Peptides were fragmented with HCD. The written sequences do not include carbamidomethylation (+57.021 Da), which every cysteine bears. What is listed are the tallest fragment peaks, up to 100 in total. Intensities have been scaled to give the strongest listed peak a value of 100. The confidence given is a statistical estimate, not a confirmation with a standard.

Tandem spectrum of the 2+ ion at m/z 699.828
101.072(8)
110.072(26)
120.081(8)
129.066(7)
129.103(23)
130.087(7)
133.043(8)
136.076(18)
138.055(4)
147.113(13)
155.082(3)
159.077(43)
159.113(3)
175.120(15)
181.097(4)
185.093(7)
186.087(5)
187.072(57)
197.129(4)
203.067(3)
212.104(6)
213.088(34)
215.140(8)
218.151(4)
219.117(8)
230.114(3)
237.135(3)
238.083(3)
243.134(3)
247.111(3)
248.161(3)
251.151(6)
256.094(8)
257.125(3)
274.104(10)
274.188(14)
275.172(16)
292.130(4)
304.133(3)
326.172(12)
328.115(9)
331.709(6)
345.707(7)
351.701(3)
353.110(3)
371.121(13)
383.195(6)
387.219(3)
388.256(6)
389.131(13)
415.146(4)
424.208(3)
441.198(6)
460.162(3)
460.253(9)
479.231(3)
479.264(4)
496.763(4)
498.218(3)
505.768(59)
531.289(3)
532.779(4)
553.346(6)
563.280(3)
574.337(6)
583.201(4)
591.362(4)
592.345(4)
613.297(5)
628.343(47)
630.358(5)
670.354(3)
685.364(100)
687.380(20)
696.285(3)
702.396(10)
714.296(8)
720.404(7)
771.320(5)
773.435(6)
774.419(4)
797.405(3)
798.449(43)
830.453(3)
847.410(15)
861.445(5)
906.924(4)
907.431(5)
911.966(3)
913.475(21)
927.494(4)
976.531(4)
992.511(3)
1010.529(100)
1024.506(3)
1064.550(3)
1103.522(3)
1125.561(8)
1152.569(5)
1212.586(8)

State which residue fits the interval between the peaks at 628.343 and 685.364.
For a gap of 57.021, the match is glycine (G), with residue mass 57.021.

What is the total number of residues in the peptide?
Its length is 14 residues.

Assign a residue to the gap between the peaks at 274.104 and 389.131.
A difference of 115.027 is observed; it matches aspartate (D), residue mass 115.027.

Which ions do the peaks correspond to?
175.120: y1 +R
274.188: y2 +V
460.253: y4 +GE
531.289: y5 +A
628.343: y6 +P
685.364: y7 +G
798.449: y8 +L
913.475: y9 +D
1010.529: y10 +P
505.768: y10++
1125.561: y11 +D
563.280: y11++
1212.586: y12 +S
187.072: b2 +DA
274.104: b3 +S
389.131: b4 +D
714.296: b7 +PDL
771.320: b8 +G
992.511: y10-H2O
496.763: y10-H2O++
256.094: b3-H2O
371.121: b4-H2O
583.201: b6-H2O
696.285: b7-H2O
159.077: a2
101.072: int. AG-CO
129.066: int. AG
155.082: int. GP
185.093: int. DP-CO
203.067: int. SD
213.088: int. DP
326.172: int. PDL
328.115: int. DPD
383.195: int. PDLG
415.146: int. SDPD
441.198: int. DPDL

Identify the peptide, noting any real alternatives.
DASDPDLGPAGEVR
Match confidence: almost certain, 99%

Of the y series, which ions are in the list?
y1, y2, y4, y5, y6, y7, y8, y9, y10, y11 and y12.

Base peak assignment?
The ion y10 accounts for m/z 1010.529: the last 10 residues (PDLGPAGEVR), charge 1+.

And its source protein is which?
Protocadherin Fat 2 (FAT2, Q9NYQ8), residues 948 to 961.

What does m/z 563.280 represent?
The peak at m/z 563.280 is assigned to y11++, which represents the last 11 residues (DPDLGPAGEVR), charge 2+.